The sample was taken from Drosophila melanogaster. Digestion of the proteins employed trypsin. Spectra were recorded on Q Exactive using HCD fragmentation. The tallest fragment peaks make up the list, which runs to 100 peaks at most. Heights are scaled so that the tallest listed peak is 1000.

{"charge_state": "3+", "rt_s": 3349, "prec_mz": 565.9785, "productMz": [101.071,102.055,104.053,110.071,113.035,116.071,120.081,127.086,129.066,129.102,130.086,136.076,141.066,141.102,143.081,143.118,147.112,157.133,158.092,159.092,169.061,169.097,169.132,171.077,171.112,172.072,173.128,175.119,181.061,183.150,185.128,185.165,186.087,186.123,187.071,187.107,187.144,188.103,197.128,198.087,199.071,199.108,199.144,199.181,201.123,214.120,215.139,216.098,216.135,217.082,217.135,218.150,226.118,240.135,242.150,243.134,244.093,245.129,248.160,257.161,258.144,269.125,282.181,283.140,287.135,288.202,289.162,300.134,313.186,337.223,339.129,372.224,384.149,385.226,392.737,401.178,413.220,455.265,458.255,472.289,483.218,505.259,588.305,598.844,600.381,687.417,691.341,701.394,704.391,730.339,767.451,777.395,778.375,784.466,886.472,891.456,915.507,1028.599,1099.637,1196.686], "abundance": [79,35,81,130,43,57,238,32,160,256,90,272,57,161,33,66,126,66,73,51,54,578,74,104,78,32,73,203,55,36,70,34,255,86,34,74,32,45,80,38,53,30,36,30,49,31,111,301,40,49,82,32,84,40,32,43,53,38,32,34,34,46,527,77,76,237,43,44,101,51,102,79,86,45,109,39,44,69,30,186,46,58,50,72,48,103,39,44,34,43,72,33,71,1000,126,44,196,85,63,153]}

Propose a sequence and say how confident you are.
TNANVPALMPSKPTVR
Conf.: 0.99

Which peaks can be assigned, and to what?
- 104.053: imm(M)
- 158.092: y1-NH3
- 175.119: y1
- 188.103: a2
- 198.087: b2-H2O
- 199.071: b2-NH3
- 216.098: b2
- 257.161: y2-NH3
- 269.125: b3-H2O
- 282.181: int. PAL
- 287.135: b3
- 313.186: int. PSK
- 384.149: b4-NH3
- 392.737: y7^2
- 401.178: b4
- 413.220: int. PALM
- 455.265: y4-NH3
- 458.255: y8^2
- 472.289: y4
- 483.218: b5-NH3
- 598.844: y11^2
- 600.381: y5
- 687.417: y6
- 784.466: y7
- 915.507: y8
- 1028.599: y9
- 1099.637: y10
- 1196.686: y11